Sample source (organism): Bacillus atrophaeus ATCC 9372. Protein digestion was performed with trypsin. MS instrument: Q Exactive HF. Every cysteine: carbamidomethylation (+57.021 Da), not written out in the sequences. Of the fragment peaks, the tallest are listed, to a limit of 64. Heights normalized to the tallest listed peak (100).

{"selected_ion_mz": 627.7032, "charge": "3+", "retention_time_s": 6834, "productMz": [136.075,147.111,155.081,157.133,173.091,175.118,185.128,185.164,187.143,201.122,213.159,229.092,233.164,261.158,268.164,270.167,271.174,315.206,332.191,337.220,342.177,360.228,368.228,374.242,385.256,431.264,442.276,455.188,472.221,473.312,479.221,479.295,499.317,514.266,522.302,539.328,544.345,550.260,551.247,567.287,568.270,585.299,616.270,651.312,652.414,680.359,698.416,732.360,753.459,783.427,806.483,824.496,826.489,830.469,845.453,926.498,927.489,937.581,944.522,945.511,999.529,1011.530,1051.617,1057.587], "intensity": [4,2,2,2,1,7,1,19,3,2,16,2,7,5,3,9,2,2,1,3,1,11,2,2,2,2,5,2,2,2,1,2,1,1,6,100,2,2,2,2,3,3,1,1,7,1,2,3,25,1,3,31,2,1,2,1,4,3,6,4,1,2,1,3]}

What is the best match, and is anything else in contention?
VLFIATANNLATIPGPLR (confident, 99%)

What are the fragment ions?
539.328 y5, 824.496 y8, 753.459 y7, 185.164 a2, 213.159 b2, 360.228 b3, 270.167 y5(2+), 652.414 y6, 175.118 y1, 233.164 internal LF-28, 944.522 b9, 522.302 y5-17, 261.158 internal LF, 442.276 y4, 927.489 b9-17, 937.581 y9, 1057.587 b10, 806.483 y8-18, 268.164 internal IPG, 473.312 b4, 544.345 b5, 155.081 internal PG, 698.416 b7-18, 229.092 internal NN, 385.256 y3, 374.242 internal LFI, 368.228 y3-17, 157.133 internal IA-28, 271.174 y2-17, 173.091 internal AT, 185.128 internal IA, 342.177 internal NNL, 1051.617 y10, 926.498 b9-18, 830.469 b8

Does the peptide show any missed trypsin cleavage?
None.

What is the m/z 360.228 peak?
The peak at m/z 360.228 is assigned to b3, which represents the first 3 residues (VLF), charge 1+.

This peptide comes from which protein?
Lon protease (lon, A0ABM5LZH6), residues 464 to 481.

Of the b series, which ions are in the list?
b2, b3, b4, b5, b8, b9 and b10.